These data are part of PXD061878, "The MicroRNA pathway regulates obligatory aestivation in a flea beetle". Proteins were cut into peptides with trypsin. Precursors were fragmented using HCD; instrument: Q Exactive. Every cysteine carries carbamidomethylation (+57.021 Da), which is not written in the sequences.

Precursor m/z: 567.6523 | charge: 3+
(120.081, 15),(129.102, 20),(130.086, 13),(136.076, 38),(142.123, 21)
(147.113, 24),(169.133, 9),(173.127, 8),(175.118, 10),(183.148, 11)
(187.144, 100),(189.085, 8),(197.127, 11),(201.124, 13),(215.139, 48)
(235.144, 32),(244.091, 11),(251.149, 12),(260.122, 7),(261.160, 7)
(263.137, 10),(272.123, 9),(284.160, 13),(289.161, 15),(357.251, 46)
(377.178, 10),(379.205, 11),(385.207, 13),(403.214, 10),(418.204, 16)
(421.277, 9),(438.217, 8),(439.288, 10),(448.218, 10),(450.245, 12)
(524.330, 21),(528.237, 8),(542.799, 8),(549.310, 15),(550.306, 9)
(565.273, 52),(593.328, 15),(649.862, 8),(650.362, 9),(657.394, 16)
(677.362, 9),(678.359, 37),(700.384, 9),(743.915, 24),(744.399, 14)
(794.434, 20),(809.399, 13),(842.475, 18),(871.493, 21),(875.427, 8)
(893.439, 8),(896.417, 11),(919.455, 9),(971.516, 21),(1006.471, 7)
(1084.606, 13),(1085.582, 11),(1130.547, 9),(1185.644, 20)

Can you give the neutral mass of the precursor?
1699.935 Da, from (m/z − 1.00728) × 3.

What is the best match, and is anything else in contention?
* ITSTITLENAGKDPIK (confidence 0.99)

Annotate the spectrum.
a2 187.144; b2 215.139; y3 357.251; y1 147.113; y14++ 743.915; y9 971.516; y11 1185.644; y15++ 794.434; y1-H2O 129.102; y8 842.475; y6 657.394; y11++ 593.328; b4-H2O 385.207; y10 1084.606; b3-H2O 284.160; y1-NH3 130.086; b2-H2O 197.127; internal EN 244.091; b4 403.214; y12++ isotope 650.362; y13++ 700.384; y12++ 649.862; y10++ 542.799; internal TS 189.085
Another precursor seems to contribute: IHQAVQESMIFENR, 3+, precursor 567.95. Ions: y1 175.118; b2 251.149; y2 289.161; y3 418.204; b4 450.245; b5 549.310; y4 565.273; y5 678.359; y6 809.399